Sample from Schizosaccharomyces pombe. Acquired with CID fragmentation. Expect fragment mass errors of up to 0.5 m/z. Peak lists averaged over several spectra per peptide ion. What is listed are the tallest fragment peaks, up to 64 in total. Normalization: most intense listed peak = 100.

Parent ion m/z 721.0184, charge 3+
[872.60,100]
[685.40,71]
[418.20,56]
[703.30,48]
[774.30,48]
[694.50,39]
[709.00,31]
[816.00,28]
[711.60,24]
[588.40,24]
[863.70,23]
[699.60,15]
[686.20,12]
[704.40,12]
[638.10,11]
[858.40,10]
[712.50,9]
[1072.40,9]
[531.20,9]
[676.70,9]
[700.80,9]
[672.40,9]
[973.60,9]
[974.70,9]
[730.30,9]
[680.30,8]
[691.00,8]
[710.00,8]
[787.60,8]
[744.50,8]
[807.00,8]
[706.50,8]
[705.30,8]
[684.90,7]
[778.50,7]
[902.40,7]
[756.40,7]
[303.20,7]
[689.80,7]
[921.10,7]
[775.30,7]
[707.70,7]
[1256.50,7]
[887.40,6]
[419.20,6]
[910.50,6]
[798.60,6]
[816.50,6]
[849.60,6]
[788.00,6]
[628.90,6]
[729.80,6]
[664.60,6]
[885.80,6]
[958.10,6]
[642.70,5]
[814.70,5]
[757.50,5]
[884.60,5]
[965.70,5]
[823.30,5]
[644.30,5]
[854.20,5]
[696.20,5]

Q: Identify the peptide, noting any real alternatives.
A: VLSNGTTASAAVDSLADGIDFH
Chance of being right: 99%
Could also be: none

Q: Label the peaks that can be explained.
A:
m/z 303.20: y2+ +FH
m/z 418.20: y3+ +D
m/z 531.20: y4+ +I
m/z 588.40: y5+ +G
m/z 703.30: y6+ +D
m/z 774.30: y7+ +A
m/z 887.40: y8+ +L
m/z 709.00: y14++
m/z 744.50: b8+
m/z 902.40: b10+ +SA
m/z 973.60: b11+ +A
m/z 638.10: b14++ +VDS
m/z 694.50: b15++ +L
m/z 730.30: b16++ +A
m/z 787.60: b17++ +D
m/z 816.00: b18++ +G
m/z 872.60: b19++ +I
m/z 756.40: y7-H2O+
m/z 628.90: b14-H2O++
m/z 778.50: b17-H2O++
m/z 807.00: b18-H2O++
m/z 863.70: b19-H2O++
m/z 921.10: b20-H2O++
m/z 685.40: b15-H2O++ or y6-H2O+
m/z 419.20: y3+ 13C
m/z 704.40: y6+ 13C
m/z 775.30: y7+ 13C

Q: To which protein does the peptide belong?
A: Heat shock protein 70 homolog C57A7.12 (SPAC57A7.12, P87142), residues 297 to 318.

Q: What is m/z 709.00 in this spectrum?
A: The m/z 709.00 peak is y14++, meaning the last 14 residues (SAAVDSLADGIDFH), charge 2+.